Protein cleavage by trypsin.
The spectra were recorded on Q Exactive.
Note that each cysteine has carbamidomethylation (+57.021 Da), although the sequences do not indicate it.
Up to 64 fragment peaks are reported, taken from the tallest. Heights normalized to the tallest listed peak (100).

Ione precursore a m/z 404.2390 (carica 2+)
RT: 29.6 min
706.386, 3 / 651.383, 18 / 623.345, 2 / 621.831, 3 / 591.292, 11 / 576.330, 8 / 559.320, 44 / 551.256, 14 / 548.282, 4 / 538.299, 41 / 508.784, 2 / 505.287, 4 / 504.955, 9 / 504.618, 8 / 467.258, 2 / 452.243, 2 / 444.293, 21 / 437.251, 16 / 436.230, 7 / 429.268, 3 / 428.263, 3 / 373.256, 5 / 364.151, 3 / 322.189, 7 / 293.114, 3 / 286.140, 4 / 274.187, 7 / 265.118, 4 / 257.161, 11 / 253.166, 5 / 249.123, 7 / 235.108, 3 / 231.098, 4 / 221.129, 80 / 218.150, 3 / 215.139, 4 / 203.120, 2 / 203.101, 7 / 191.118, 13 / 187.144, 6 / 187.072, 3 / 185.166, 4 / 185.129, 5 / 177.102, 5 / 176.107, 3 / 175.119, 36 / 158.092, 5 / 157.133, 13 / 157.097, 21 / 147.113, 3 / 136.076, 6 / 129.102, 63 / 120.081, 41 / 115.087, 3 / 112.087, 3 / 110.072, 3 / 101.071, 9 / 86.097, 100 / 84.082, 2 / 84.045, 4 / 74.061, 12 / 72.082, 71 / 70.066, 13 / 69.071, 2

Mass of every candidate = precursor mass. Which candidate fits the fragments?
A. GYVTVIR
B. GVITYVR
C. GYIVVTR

B
For the b and y ions, the match counts are 1 for A, 6 for B and 1 for C.

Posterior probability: 99%
Identified fragments:
V immonium: 72.082
T immonium: 74.061
L/I immonium: 86.097
R-17 immonium: 112.087
a2: 129.102
Y immonium: 136.076
b2: 157.097
y1-17: 158.092
y1: 175.119
internal IT-28: 187.144
internal IT: 215.139
y2-17: 257.161
internal TY: 265.118
y2: 274.187
y3: 437.251
y4: 538.299
y5: 651.383
Probably mixed in: TFDAVVR [z=2] - b2 249.123, b3 364.151, y3 373.256, y4 444.293, y5 559.320, y6 706.386